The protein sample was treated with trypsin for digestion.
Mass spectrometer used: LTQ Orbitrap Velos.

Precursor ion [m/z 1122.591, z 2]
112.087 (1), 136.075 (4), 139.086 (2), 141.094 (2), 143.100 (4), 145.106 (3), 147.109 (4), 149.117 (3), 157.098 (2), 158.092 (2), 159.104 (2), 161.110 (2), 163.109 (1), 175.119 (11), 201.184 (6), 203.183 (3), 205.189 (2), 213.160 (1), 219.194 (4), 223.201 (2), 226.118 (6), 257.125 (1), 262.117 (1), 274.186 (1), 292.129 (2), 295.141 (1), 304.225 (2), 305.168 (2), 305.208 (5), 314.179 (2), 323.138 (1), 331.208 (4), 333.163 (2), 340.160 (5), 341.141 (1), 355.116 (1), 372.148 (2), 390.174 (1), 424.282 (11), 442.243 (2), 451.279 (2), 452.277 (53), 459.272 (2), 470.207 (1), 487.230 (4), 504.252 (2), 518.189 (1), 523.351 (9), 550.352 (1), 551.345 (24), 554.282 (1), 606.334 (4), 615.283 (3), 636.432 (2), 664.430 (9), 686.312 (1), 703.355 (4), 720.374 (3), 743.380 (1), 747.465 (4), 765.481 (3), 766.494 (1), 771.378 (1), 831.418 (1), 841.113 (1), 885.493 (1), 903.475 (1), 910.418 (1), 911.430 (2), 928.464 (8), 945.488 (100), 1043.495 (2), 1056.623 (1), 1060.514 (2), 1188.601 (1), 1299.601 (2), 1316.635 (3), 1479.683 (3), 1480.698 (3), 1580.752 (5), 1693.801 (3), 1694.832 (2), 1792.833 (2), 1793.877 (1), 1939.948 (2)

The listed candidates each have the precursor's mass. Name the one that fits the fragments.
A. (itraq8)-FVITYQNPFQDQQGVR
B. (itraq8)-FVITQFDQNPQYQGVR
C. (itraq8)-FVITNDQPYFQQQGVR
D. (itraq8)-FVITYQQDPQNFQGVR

Chosen: D ((itraq8)-FVITYQQDPQNFQGVR). Matches among the b and y ions: 13 for A, 11 for B, 11 for C and 17 for D.

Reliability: 99%
Peaks accounted for: 112.087 -> R-NH3 immonium; 136.075 -> Y immonium; 157.098 -> int. GV; 158.092 -> y1-NH3; 175.119 -> y1; 213.160 -> int. VI; 226.118 -> int. PQ; 257.125 -> int. QQ; 262.117 -> int. NF; 274.186 -> y2; 292.129 -> int. YQ; 314.179 -> y3-NH3; 331.208 -> y3; 340.160 -> int. PQN; 372.148 -> int. QQD; 390.174 -> int. QNF; 424.282 -> a1; 442.243 -> y4-NH3; 452.277 -> b1; 459.272 -> y4; 487.230 -> int. PQNF; 523.351 -> a2; 551.345 -> b2; 606.334 -> y5; 615.283 -> int. PQNFQ; 636.432 -> a3; 664.430 -> b3; 703.355 -> y6-NH3; 720.374 -> y6; 747.465 -> b4-H2O; 765.481 -> b4; 831.418 -> y7-NH3; 928.464 -> y8-NH3; 945.488 -> y8; 1043.495 -> y9-NH3; 1056.623 -> b6; 1060.514 -> y9; 1299.601 -> y11-NH3; 1316.635 -> y11; 1479.683 -> y12; 1480.698 -> y12 isotope; 1580.752 -> y13; 1693.801 -> y14